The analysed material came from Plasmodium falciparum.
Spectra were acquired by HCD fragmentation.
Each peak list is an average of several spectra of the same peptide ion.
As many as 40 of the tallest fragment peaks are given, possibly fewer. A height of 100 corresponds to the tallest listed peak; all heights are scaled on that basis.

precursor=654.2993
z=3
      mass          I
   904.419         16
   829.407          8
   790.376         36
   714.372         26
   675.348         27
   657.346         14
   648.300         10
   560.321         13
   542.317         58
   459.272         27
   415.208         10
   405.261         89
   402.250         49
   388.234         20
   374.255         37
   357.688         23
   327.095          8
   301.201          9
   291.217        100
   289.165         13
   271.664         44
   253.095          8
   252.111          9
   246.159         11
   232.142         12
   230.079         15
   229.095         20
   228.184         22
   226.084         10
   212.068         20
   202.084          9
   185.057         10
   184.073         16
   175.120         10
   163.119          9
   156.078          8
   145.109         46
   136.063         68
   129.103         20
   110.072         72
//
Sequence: [+144.1021]-SGLGTDDNNDNGDHNK[+144.1021]
Confidence: 0.99
Modified residues: an iTRAQ 4-plex tag on the N-terminus and an iTRAQ 4-plex tag on K16
Explained intensity: 77%
Order not shown by the fragments: N9-N11
Peaks accounted for: {"291.217": "y1", "405.261": "y2", "110.072": "immonium H", "542.317": "y3", "402.250": "b3", "145.109": "intact tag", "271.664": "y3^2", "374.255": "a3", "790.376": "b7", "675.348": "b6", "459.272": "b4", "714.372": "y5", "357.688": "y5^2", "229.095": "int NN", "388.234": "y2-NH3", "904.419": "b8", "230.079": "int DN", "657.346": "y4", "560.321": "b5", "289.165": "b2", "232.142": "b1", "648.300": "parent-H2O^3", "252.111": "int HN", "202.084": "int DN-CO", "253.095": "int DH"}